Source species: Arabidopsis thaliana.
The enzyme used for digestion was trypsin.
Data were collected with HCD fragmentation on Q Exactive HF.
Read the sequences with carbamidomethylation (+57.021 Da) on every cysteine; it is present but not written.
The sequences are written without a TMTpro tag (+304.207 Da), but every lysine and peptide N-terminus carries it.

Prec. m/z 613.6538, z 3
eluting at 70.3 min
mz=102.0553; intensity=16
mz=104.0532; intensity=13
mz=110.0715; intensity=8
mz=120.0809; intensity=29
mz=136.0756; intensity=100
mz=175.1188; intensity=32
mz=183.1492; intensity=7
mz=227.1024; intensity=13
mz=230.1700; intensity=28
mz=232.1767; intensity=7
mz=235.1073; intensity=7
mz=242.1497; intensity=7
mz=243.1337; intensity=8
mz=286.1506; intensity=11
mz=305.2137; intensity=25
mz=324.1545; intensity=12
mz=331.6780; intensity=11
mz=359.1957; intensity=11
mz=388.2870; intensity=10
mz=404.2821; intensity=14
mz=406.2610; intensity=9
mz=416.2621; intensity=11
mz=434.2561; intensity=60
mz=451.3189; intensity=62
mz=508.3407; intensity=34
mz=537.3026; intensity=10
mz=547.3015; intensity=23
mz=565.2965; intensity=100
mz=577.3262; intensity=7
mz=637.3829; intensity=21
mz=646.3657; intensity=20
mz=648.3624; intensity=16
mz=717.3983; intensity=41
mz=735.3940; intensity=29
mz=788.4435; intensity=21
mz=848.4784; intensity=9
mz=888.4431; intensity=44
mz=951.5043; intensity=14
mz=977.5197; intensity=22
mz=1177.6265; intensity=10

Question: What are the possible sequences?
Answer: EMPPEYAAVMIQR
Est. probability: 0.99

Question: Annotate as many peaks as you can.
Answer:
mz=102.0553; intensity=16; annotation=E immonium
mz=104.0532; intensity=13; annotation=M immonium
mz=110.0715; intensity=8; annotation=?
mz=120.0809; intensity=29; annotation=?
mz=136.0756; intensity=100; annotation=Y immonium
mz=175.1188; intensity=32; annotation=y1
mz=183.1492; intensity=7; annotation=?
mz=227.1024; intensity=13; annotation=int PE
mz=230.1700; intensity=28; annotation=?
mz=232.1767; intensity=7; annotation=?
mz=235.1073; intensity=7; annotation=int YA
mz=242.1497; intensity=7; annotation=int IQ
mz=243.1337; intensity=8; annotation=?
mz=286.1506; intensity=11; annotation=y2-NH3
mz=305.2137; intensity=25; annotation=cleaved tag
mz=324.1545; intensity=12; annotation=int PPE
mz=331.6780; intensity=11; annotation=?
mz=359.1957; intensity=11; annotation=?
mz=388.2870; intensity=10; annotation=?
mz=404.2821; intensity=14; annotation=?
mz=406.2610; intensity=9; annotation=a1
mz=416.2621; intensity=11; annotation=y3
mz=434.2561; intensity=60; annotation=b1
mz=451.3189; intensity=62; annotation=?
mz=508.3407; intensity=34; annotation=?
mz=537.3026; intensity=10; annotation=a2
mz=547.3015; intensity=23; annotation=y4
mz=565.2965; intensity=100; annotation=b2
mz=577.3262; intensity=7; annotation=?
mz=637.3829; intensity=21; annotation=?
mz=646.3657; intensity=20; annotation=y5
mz=648.3624; intensity=16; annotation=?
mz=717.3983; intensity=41; annotation=?
mz=735.3940; intensity=29; annotation=?
mz=788.4435; intensity=21; annotation=y7
mz=848.4784; intensity=9; annotation=?
mz=888.4431; intensity=44; annotation=b5
mz=951.5043; intensity=14; annotation=y8
mz=977.5197; intensity=22; annotation=?
mz=1177.6265; intensity=10; annotation=?

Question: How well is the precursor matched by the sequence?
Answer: The m/z should be 613.6536 in theory, so the error is +0.2 ppm.

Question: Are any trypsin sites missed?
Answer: No missed cleavages.